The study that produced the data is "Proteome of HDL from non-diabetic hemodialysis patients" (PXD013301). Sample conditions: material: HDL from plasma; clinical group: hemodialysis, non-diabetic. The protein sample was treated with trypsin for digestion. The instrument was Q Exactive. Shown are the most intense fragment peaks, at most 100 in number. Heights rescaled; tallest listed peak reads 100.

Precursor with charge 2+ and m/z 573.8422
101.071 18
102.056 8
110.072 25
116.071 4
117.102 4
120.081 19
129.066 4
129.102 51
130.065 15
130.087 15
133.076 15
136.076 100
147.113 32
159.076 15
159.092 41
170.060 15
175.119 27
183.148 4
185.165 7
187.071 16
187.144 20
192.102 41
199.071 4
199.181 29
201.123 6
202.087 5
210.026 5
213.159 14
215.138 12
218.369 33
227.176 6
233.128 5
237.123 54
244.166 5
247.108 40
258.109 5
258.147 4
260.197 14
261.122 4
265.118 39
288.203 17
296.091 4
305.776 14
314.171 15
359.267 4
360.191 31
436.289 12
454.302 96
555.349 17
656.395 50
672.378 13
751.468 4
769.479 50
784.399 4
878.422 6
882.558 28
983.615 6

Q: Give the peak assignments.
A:
147.113	y1 +K
260.197	y2 +L
454.302	y4 +PP
555.349	y5 +T
656.395	y6 +T
769.479	y7 +I
882.558	y8 +I
983.615	y9 +T
265.118	b2 +YT
129.102	y1-H2O
130.087	y1-NH3
436.289	y4-H2O
751.468	y7-H2O
247.108	b2-H2O
360.191	b3-H2O
237.123	a2
187.144	TI-CO internal
199.181	II-CO internal
215.138	TI internal
227.176	II internal
136.076	Y immonium

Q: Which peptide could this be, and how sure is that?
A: YTIITTPPLK, probability 0.99

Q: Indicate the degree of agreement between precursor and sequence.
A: The deviation from the calculated m/z of 573.8421 is +0.2 ppm.

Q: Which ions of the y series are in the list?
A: y1, y2, y4, y5, y6, y7, y8 and y9.

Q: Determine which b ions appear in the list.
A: b2.

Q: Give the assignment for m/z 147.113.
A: m/z 147.113 corresponds to y1, i.e. the last residue (K), charge 1+.